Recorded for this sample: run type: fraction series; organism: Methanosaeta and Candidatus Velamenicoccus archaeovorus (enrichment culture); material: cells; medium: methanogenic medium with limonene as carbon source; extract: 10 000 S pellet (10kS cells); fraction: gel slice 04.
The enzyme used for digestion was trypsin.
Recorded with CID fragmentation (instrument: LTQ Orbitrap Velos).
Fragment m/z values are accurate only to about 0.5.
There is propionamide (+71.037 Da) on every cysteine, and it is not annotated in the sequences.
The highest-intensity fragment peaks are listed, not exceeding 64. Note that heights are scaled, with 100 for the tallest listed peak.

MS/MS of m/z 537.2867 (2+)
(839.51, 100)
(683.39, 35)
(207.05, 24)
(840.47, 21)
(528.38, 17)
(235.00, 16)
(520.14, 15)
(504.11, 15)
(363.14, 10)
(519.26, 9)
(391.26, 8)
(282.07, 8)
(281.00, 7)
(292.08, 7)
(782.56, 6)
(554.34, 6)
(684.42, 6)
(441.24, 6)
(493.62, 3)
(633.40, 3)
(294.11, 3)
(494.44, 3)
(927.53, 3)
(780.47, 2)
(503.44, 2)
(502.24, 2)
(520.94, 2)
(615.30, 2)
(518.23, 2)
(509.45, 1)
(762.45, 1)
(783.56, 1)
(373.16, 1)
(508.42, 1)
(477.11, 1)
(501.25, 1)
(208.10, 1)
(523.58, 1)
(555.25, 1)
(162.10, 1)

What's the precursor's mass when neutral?
1072.559 Da, which is the difference m/z − 1.00728 multiplied by 2.

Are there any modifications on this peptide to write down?
No reportable modification.

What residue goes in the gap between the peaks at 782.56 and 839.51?
The residue mass of glycine (G) is 57.02, which matches the gap of 56.95.

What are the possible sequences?
SFGVEIFFK
Confidence in the match: 0.99
Other contenders: -

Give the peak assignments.
a2 207.05
b2 235.00
b3 292.08
y2 294.11
a4 363.14
b4 391.26
y3 441.24
b5-H2O 502.24
b5 520.14
b5 13C 520.94
parent-H2O++ 528.38
y4 554.34
y4 13C 555.25
b6 633.40
y5 683.39
y5 13C 684.42
b7 780.47
y6 782.56
y6 13C 783.56
y7 839.51
y7 13C 840.47
b8 927.53

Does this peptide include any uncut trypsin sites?
None were missed.

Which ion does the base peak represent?
What appears at m/z 839.51 is y7, namely the last 7 residues (GVEIFFK), charge 1+.

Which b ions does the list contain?
b2, b3, b4, b5, b6, b7 and b8.

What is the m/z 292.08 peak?
Ion: b3. m/z: 292.08. Corresponds to the first 3 residues (SFG), charge 1+.